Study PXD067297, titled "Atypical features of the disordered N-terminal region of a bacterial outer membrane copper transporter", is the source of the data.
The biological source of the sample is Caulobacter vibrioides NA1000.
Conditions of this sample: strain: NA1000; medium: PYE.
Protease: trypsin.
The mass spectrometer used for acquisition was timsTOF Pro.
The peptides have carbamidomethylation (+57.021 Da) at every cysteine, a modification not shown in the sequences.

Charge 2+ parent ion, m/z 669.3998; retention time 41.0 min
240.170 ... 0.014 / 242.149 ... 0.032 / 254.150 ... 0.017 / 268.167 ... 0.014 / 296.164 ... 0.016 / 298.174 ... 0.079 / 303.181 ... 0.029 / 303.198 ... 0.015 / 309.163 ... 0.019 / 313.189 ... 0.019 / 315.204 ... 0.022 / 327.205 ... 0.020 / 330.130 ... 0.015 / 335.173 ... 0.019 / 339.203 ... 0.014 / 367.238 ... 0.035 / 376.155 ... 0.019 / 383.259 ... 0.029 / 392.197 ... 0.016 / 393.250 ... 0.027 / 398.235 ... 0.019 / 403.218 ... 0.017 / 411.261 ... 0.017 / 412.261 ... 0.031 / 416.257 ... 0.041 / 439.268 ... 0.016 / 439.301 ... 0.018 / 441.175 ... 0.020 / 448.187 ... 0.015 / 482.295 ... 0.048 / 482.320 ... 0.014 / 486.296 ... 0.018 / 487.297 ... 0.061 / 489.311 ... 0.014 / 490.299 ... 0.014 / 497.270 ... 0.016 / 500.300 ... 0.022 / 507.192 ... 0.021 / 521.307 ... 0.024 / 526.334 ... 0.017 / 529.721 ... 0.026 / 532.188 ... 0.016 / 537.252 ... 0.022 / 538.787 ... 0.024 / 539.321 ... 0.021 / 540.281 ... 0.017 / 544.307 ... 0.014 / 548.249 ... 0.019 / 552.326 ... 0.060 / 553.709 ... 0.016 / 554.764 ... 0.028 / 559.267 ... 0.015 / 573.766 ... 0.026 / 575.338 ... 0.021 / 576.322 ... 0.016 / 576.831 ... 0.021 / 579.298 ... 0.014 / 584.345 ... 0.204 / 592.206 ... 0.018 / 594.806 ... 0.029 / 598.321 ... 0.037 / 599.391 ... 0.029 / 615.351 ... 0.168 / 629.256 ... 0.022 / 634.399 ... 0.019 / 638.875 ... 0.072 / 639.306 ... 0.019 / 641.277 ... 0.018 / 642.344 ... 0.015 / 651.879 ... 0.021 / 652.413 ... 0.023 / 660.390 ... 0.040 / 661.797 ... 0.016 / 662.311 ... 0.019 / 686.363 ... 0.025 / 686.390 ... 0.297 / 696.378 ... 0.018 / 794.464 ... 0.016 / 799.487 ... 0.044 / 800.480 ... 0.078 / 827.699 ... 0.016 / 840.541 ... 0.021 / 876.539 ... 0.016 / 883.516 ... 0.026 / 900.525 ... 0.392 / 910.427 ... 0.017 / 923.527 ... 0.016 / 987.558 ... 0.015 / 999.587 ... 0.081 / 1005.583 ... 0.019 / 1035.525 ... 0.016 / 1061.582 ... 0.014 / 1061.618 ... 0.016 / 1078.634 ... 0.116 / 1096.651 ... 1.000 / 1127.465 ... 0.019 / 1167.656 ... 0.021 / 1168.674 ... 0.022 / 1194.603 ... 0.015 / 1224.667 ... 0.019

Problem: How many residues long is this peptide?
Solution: The peptide has 13 residues.

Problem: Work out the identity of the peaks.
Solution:
  303.181 y2
  416.257 y3
  487.297 y4
  615.351 y5
  686.390 y6
  799.487 y7
  900.525 y8
  999.587 y9
  500.300 y9 2+
  1096.651 y10
  584.345 y11 2+
  242.149 b3
  339.203 b4
  539.321 b6
  652.413 b7
  598.321 y5-NH3
  883.516 y8-NH3
  1078.634 y10-H2O
  575.338 y11-H2O 2+
  521.307 b6-H2O
  634.399 b7-H2O
  660.390 parent-H2O 2+
  268.167 internal-VAP
  298.174 internal-PVT
  313.189 internal-LAQ
  411.261 internal-PVTL
  482.295 internal-PVTLA

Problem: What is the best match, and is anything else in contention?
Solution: AVAPVTLAQALQR (99%)